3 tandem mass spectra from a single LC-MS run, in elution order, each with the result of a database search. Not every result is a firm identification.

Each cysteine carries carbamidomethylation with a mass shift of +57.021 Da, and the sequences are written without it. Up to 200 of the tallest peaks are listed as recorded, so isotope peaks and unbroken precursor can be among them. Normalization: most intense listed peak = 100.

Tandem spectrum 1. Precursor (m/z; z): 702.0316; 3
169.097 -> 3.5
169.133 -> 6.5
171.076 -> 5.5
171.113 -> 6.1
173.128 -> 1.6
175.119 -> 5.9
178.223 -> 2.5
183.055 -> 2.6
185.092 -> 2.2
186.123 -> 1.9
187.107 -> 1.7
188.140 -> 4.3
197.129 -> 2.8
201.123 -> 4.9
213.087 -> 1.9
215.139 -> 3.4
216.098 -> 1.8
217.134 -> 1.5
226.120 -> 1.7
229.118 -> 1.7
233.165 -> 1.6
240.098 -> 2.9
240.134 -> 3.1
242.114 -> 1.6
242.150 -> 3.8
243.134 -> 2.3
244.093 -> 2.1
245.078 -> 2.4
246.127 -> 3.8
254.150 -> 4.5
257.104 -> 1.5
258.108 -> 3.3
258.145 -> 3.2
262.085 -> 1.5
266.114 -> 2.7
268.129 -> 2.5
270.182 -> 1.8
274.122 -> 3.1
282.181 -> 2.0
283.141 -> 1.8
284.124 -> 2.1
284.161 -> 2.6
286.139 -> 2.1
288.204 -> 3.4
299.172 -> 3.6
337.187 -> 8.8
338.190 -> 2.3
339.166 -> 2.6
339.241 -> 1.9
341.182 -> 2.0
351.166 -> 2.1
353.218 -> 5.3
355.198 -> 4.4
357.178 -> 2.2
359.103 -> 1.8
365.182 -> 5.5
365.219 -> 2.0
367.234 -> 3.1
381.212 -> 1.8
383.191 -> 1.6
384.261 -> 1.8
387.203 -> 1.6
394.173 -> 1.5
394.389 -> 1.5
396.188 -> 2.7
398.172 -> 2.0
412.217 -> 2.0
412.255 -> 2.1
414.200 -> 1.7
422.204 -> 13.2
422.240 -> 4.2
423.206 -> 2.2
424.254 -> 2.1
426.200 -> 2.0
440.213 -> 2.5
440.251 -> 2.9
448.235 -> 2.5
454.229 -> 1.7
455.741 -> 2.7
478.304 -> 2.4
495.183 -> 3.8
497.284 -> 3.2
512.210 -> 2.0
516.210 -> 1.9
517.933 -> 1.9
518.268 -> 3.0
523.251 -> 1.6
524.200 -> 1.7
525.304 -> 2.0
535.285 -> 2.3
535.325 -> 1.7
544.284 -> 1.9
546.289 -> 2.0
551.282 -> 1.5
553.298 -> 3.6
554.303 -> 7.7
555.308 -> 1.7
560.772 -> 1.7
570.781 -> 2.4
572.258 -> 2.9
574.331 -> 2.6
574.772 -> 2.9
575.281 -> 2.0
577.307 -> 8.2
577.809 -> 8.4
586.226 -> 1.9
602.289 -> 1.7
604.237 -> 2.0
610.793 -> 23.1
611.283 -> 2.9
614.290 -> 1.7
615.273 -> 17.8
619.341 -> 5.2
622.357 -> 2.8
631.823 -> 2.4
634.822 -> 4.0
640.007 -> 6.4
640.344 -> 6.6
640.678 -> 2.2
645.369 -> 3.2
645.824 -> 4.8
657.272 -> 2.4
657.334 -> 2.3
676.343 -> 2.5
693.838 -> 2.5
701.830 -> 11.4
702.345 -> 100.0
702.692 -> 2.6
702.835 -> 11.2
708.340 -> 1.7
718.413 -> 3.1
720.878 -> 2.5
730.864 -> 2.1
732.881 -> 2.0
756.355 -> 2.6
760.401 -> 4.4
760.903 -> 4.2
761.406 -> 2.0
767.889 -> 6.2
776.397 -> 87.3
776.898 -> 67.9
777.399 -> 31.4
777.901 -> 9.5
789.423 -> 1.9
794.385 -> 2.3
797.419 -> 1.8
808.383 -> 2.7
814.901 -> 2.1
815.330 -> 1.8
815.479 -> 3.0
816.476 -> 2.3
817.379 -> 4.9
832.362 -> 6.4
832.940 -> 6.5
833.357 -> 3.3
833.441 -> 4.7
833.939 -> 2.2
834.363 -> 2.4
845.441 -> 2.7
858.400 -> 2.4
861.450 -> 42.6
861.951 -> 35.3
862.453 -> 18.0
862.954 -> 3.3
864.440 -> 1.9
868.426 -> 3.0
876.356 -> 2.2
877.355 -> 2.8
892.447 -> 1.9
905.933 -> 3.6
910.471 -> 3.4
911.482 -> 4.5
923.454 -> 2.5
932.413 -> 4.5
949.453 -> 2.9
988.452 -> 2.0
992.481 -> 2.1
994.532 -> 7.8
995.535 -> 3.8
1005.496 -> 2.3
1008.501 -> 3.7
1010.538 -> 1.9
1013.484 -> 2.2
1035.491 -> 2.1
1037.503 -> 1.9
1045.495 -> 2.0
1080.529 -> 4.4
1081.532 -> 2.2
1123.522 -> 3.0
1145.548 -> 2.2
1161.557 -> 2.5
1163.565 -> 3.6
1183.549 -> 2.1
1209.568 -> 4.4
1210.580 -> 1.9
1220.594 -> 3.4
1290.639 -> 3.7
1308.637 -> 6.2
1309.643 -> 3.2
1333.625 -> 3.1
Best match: EGPVGLP(ox)GIDGRP(ox)GP(ox)IGP(ox)AGAR (low)
Labelled peaks: 175.119 y1, 242.114 internal GP(ox)A, 254.150 internal GPV, 266.114 b3-H2O, 270.182 internal VGL, 284.124 b3, 284.161 internal GLP(ox), 286.139 internal GID, 341.182 internal GLP(ox)G, 355.198 a4, 365.182 b4-H2O, 367.234 internal PVGL, 383.191 b4, 412.217 a5, 422.204 b5-H2O, 423.206 b5-H2O M+1, 440.213 b5, 454.229 internal P(ox)GP(ox)IG, 525.304 a6, 535.285 b6-H2O, 544.284 y6, 553.298 b6, 577.307 y12^2+, 577.809 y12^2+ M+1, 634.822 y13^2+, 640.007 y20^3+, 640.344 y20^3+ M+1, 640.678 y20^3+ M+2, 767.889 y16-NH3^2+, 776.397 y16^2+, 776.898 y16^2+ M+1, 777.399 y16^2+ M+2, 777.901 y16^2+ M+3, 832.940 y17^2+, 833.441 y17^2+ M+1, 833.939 y17^2+ M+2, 861.450 y18^2+, 861.951 y18^2+ M+1, 862.453 y18^2+ M+2, 862.954 y18^2+ M+3, 892.447 b19-H2O^2+, 923.454 y10-NH3, 1008.501 b11

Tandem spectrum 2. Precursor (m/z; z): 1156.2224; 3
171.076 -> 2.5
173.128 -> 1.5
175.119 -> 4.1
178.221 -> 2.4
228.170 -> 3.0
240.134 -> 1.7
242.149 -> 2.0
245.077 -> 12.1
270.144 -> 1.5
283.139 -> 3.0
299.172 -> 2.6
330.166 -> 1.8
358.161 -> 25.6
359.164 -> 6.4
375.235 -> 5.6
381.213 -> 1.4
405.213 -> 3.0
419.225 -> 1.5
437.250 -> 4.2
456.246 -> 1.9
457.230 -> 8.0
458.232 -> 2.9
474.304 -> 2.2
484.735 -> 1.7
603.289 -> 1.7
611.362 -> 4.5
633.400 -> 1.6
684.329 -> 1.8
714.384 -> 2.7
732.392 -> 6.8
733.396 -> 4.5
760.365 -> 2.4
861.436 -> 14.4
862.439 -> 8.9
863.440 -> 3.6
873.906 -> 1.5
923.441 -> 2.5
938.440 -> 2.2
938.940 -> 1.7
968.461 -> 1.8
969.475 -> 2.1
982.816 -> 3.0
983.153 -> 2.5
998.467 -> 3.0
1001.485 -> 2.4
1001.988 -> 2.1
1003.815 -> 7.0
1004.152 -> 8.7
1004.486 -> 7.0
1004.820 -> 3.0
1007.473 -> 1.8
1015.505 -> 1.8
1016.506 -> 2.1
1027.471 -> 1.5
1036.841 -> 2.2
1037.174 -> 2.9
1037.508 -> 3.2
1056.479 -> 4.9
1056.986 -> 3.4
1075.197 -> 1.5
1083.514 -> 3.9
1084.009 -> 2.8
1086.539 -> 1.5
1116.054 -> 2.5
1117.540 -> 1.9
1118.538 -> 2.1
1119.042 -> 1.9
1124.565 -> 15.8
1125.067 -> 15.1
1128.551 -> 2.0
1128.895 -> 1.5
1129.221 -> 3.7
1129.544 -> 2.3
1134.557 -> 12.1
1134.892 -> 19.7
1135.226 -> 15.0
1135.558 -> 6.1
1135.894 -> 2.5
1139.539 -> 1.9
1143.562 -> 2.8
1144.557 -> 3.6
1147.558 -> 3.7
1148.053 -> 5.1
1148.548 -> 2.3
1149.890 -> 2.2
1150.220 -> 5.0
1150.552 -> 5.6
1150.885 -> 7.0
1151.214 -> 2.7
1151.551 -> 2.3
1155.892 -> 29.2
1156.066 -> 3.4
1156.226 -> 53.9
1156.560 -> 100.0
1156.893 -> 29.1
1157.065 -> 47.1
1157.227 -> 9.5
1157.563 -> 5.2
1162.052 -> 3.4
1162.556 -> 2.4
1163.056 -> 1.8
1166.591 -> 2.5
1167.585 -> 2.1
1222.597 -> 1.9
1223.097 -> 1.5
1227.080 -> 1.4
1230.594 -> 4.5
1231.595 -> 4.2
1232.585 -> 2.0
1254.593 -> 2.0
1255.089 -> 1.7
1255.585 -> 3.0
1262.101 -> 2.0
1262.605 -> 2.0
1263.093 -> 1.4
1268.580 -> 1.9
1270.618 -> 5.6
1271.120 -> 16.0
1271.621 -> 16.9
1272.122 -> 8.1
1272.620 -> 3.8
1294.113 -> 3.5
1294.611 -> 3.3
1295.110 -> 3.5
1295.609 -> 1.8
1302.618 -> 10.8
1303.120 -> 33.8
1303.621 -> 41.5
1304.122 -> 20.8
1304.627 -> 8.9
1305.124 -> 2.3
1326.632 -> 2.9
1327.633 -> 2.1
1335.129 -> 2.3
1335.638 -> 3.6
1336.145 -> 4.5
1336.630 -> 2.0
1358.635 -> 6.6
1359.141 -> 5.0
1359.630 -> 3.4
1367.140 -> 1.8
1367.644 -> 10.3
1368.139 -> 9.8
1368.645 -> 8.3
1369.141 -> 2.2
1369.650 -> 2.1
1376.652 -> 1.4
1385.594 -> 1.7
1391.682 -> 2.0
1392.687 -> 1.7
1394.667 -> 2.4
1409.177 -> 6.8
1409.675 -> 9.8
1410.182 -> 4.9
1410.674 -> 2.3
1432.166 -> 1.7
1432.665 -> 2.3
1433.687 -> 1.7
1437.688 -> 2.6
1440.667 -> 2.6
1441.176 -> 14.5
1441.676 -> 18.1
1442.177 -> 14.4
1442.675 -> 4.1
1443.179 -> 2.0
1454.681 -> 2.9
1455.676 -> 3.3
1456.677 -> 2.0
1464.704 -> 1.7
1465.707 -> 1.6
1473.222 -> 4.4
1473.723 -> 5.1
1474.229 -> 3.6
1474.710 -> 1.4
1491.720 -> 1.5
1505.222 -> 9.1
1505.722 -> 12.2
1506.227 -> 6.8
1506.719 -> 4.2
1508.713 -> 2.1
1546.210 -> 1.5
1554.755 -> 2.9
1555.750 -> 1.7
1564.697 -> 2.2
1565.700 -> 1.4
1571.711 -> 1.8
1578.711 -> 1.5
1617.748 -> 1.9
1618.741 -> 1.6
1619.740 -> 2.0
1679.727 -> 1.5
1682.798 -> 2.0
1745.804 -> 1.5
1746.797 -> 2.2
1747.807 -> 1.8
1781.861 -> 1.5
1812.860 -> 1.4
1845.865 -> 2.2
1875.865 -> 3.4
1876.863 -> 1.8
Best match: DELVKFEPGQSYAGVVQ(deam)YSHSQM(ox)QEHVSLR via the M+1 peak (fairly high)
Labelled peaks: 175.119 y1, 228.170 internal VK, 245.077 b2, 283.139 internal PGQ, 330.166 a3, 358.161 b3, 359.164 b3 M+1, 375.235 y3, 405.213 internal KFE, 437.250 internal HVSL, 457.230 b4, 458.232 b4 M+1, 474.304 y4, 611.362 y5, 684.329 y11^2+, 714.384 b6-H2O, 732.392 b6, 733.396 b6 M+1, 861.436 b7, 862.439 b7 M+1, 863.440 b7 M+2, 873.906 y14^2+, 923.441 y15^2+, 969.475 y17-CH4SO^2+, 998.467 b9-NH3, 1001.485 y17^2+, 1001.988 y17^2+ M+1, 1015.505 b9, 1016.506 b9 M+1, 1036.841 y27^3+, 1037.174 y27^3+ M+1, 1037.508 y27^3+ M+2, 1117.540 y29^3+, 1118.538 b20^2+, 1119.042 b20^2+ M+1, 1134.557 p-CH4SO^3+, 1134.892 p-CH4SO^3+ M+1, 1135.226 p-CH4SO^3+ M+2, 1135.558 p-CH4SO^3+ M+3, 1143.562 b10, 1144.557 b10 M+1, 1149.890 p-H2O^3+, 1150.220 p-H2O^3+ M+1, 1150.552 p-H2O^3+ M+2, 1150.885 p-H2O^3+ M+3, 1155.892 p^3+, 1156.226 p^3+ M+1, 1156.560 p^3+ M+2, 1156.893 p^3+ M+3, 1162.052 b21^2+, 1162.556 b21^2+ M+1, 1163.056 b21^2+ M+2, 1166.591 y10-CH4SO, 1167.585 y10-CH4SO M+1, 1230.594 b11, 1231.595 b11 M+1, 1254.593 y22^2+, 1255.089 y22^2+ M+1, 1255.585 y22^2+ M+2, 1271.120 y23-CH4SO^2+, 1271.621 y23-CH4SO^2+ M+1, 1272.122 y23-CH4SO^2+ M+2, 1272.620 y23-CH4SO^2+ M+3, 1294.113 y23-H2O^2+, 1294.611 y23-H2O^2+ M+1, 1295.110 y23-H2O^2+ M+2, 1295.609 y23-H2O^2+ M+3, 1303.120 y23^2+, 1303.621 y23^2+ M+1, 1304.122 y23^2+ M+2, 1304.627 y23^2+ M+3, 1358.635 y24-H2O^2+, 1359.141 y24-H2O^2+ M+1, 1367.644 y11, 1368.645 y11 M+1, 1369.650 y11 M+2, 1376.652 b12-NH3, 1432.166 y25-H2O^2+, 1432.665 y25-H2O^2+ M+1, 1441.176 y25^2+, 1441.676 y25^2+ M+1, 1442.177 y25^2+ M+2, 1442.675 y25^2+ M+3, 1454.681 y12, 1455.676 y12 M+1, 1456.677 y12 M+2, 1464.704 b13, 1465.707 b13 M+1, 1473.222 y26-CH4SO^2+, 1473.723 y26-CH4SO^2+ M+1, 1474.229 y26-CH4SO^2+ M+2, 1505.222 y26^2+, 1505.722 y26^2+ M+1, 1506.227 y26^2+ M+2, 1506.719 y26^2+ M+3, 1546.210 b27^2+, 1554.755 y27^2+, 1617.748 y13, 1618.741 y13 M+1, 1619.740 y13 M+2, 1682.798 y14-CH4SO, 1746.797 y14, 1747.807 y14 M+1, 1781.861 y15-CH4SO, 1845.865 y15

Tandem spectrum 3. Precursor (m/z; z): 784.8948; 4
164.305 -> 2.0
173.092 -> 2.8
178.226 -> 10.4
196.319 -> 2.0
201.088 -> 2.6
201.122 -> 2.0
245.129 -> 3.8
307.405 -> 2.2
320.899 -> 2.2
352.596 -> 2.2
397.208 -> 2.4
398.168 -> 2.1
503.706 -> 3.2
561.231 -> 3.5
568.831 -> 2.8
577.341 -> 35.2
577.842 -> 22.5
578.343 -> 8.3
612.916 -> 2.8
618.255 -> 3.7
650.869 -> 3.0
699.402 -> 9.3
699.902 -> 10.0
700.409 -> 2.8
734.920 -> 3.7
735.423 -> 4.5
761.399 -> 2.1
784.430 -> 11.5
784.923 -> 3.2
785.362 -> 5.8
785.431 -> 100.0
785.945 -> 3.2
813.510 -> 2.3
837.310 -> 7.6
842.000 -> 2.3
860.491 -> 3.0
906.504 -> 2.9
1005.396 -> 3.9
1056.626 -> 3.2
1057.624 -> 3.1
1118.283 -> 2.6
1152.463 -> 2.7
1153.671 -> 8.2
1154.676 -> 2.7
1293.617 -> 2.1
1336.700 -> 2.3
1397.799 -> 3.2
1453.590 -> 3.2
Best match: N(deam)GGPAYEM(ox)PAFTAELTAPFPPVGAPVKFNK via the M+1 peak (fairly high)
Labelled peaks: 173.092 internal TA, 201.088 internal AE, 245.129 internal PF, 398.168 b5, 561.231 b6, 568.831 y11-NH3^2+, 577.341 y11^2+, 577.842 y11^2+ M+1, 578.343 y11^2+ M+2, 650.869 y12^2+, 699.402 y13^2+, 699.902 y13^2+ M+1, 700.409 y13^2+ M+2, 734.920 y14^2+, 735.423 y14^2+ M+1, 837.310 b8, 842.000 y16^2+, 860.491 y8, 906.504 y17^2+, 1005.396 b10, 1056.626 y10, 1057.624 y10 M+1, 1152.463 b11, 1153.671 y11, 1154.676 y11 M+1, 1397.799 y13, 1453.590 b14

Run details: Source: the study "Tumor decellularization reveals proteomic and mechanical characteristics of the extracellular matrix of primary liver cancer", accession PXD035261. Species: Homo sapiens. Protease: trypsin. The instrument was Orbitrap Fusion Lumos, and the fragmentation method was HCD.